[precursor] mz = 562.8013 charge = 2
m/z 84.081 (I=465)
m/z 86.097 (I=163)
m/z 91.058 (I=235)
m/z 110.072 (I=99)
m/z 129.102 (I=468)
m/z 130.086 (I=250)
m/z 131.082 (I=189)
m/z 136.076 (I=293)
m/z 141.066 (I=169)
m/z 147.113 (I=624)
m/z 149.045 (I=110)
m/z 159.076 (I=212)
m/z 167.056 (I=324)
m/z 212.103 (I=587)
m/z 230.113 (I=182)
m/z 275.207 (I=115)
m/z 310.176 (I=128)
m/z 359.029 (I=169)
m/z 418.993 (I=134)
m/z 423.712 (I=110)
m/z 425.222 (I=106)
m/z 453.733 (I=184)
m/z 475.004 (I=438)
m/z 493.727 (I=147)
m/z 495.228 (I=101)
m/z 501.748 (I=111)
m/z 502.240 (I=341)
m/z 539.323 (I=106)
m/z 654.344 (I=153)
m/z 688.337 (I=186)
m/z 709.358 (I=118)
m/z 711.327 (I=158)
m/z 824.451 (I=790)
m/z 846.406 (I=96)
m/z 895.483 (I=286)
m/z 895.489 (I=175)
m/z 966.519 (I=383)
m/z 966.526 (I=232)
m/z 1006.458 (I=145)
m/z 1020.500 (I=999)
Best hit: GTAAGLDTYKK 99%
Cleavages seen: 7 of 10
Fragment ions: 147.113 = y1, 275.207 = y2, 539.323 = y4, 654.344 = y5, 824.451 = y7, 895.489 = y8, 966.526 = y9, 159.076 = b2, 230.113 = b3, 129.102 = y1-H2O, 130.086 = y1-NH3, 141.066 = b2-H2O, 212.103 = b3-H2O, 131.082 = a2, 84.081 = imm. K-NH3, 86.097 = imm. L/I, 136.076 = imm. Y

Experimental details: Taxon: Flavobacterium johnsoniae. Experimental condition: strain: CJ1827 (streptomycin-resistant derivative of ATCC 17061); material: cell lysate; medium: Casitone Yeast Extract (CYE); extract: anti-GFP co-immunoprecipitation after DSSO cross-linking. Digested with trypsin. The mass spectrometer used for acquisition was Q Exactive Plus. Fragments with a clear isotope pattern were recalculated as singly charged ions.